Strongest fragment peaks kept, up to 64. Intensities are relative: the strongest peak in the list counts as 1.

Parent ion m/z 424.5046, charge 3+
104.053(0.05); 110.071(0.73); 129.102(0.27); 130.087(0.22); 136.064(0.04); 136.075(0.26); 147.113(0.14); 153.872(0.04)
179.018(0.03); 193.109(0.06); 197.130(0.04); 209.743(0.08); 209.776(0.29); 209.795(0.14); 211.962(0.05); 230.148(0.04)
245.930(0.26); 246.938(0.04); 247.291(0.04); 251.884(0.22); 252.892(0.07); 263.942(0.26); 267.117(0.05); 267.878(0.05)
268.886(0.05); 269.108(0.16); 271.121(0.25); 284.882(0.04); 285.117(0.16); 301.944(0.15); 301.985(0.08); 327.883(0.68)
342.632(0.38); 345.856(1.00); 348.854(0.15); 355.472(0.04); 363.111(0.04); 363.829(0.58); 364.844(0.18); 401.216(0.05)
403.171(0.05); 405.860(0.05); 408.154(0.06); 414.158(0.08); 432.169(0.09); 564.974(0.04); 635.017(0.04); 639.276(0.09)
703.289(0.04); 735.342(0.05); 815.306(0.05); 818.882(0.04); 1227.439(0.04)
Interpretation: HMYHDMYM(ox)K
Match confidence: 95%
PTMs: oxidation on M8 | Error: -1.1 ppm | Share of listed intensity explained: 34% | Bonds covered: 6 of 8 | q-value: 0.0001 | Precursor neutral mass: 1270.492 Da | Residues whose order the peaks leave open: H1-M2, Y7-M8
Fragment annotation: 110.071 imm(H), 342.632 b5 2+, 129.102 y1-H2O, 136.075 imm(Y), 130.087 y1-NH3, 269.108 b2, 285.117 b4 2+, 147.113 y1, 432.169 b3, 414.158 b3-H2O, 408.154 b6 2+, 403.171 parent-CH4SO 3+, 104.053 imm(M), 815.306 b6, 703.289 y5

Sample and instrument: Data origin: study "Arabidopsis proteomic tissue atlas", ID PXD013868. The specimen is from Arabidopsis thaliana. Protease used: trypsin. Fragment spectra were generated by HCD and measured on Q Exactive HF.